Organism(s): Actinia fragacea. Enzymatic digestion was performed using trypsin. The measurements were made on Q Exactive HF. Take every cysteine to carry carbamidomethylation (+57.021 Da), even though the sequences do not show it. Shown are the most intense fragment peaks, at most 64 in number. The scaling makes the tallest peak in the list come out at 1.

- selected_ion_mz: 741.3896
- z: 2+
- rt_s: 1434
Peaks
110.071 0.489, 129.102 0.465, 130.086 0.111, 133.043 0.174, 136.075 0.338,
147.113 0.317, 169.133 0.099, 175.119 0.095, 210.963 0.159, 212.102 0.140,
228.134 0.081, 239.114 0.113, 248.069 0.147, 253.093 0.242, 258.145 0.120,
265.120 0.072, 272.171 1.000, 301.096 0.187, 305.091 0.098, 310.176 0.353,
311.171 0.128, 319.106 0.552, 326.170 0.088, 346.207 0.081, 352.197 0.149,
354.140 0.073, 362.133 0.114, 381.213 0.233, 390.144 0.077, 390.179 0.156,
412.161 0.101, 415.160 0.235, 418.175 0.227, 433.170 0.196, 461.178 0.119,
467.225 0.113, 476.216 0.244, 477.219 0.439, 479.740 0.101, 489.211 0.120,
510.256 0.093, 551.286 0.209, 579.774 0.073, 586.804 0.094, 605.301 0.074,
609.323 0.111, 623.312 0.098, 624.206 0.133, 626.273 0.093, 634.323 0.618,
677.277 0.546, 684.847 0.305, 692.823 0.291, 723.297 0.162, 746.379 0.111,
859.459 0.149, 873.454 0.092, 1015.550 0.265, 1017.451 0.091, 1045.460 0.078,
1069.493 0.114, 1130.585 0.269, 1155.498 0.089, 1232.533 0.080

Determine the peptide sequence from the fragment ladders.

For the precursor at m/z 741.3896 in charge state 2+, the neutral mass is 1480.765 Da.

y series, read from the C-terminus, beginning at water plus a proton (19.018):
y1 147.113: +128.095 = K
y2 310.176: +163.063 = Y
y3 381.213: +71.037 = A
y4 510.256: +129.043 = E
y5 609.323: +99.067 = V
y6 746.379: +137.056 = H
y7 859.459: +113.080 = L/I
y? 1015.550: +156.091 = a gap that could be R, or G + V
y? 1130.585: +115.035 = D
Subtract the last y ion from the whole peptide (MH+): 351.19 = a stretch that the mass alone does not identify

The b ladder begins at 1.007 (a proton) and is read from the N-terminus:
b? 352.197: +351.190 = a stretch that the mass alone does not identify
b? 467.225: +115.028 = D
b? 623.312: +156.087 = a gap that could be R, or G + V
b? 873.454: +250.142 = a gap that could be H + L/I

Result: <351.190>D<156.087>LHVEAYK, incomplete where a mass is shown. L stands for leucine or isoleucine, which have the same mass.

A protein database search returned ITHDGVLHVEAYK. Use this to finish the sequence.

351.190 = ITH (calculated 351.191)
156.087 = GV (calculated 156.090)
Total: 1480.767 Da calculated, 1480.765 Da from the precursor.

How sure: 0.99
Marked peaks: y1 at 147.113 | y2 at 310.176 | y3 at 381.213 | y4 at 510.256 | y5 at 609.323 | y6 at 746.379 | y7 at 859.459 | y9 at 1015.550 | y10 at 1130.585 | y11++ at 634.323 | y12++ at 684.847 | b3 at 352.197 | b4 at 467.225 | b6 at 623.312 | b8 at 873.454 | b10++ at 551.286 | b11++ at 586.804 | y1-H2O at 129.102 | y1-NH3 at 130.086 | b6-H2O at 605.301 | int THD at 354.140 | Imm-H at 110.071 | Imm-Y at 136.075